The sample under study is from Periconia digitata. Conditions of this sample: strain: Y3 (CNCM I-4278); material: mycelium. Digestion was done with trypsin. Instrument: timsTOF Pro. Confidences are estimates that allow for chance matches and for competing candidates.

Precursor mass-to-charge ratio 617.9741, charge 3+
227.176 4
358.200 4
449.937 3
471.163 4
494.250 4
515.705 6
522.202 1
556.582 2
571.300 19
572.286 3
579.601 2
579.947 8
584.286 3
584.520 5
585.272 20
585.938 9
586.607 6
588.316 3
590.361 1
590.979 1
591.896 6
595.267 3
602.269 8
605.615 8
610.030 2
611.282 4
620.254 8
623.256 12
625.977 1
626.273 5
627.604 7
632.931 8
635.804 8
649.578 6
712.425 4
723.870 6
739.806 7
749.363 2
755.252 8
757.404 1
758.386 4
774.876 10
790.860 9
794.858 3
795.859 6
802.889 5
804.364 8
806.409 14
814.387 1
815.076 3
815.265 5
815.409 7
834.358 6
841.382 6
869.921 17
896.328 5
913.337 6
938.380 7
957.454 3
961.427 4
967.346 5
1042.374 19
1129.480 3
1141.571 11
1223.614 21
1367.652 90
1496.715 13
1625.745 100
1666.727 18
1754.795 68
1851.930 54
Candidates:
1. ILEEPEPGMVGHTSISR (99%)
Modifications: none; Formula: C79H130N22O27S; Theoretical neutral mass: 1850.9196 Da; Bonds covered: 8 of 16; Protein match: S-adenosyl-L-methionine-dependent methyltransferase (PDIGIT_LOCUS75, A0A9W4U170); Position in protein: 165-181; Neutral mass: 1850.900 Da; Order not fixed by the main ion series: P7-G8, M9-V10, G11-R17
Assigned peaks: 1625.745 (y15); 1367.652 (y13); 571.300 (y11^2); 869.921 (y16^2); 1496.715 (y14); 1141.571 (y11); 635.804 (y12^2); 804.364 (y15-18^2); 227.176 (b2); 494.250 (y9^2); 611.282 (int PEPGMV); 358.200 (y3-17); 757.404 (y7)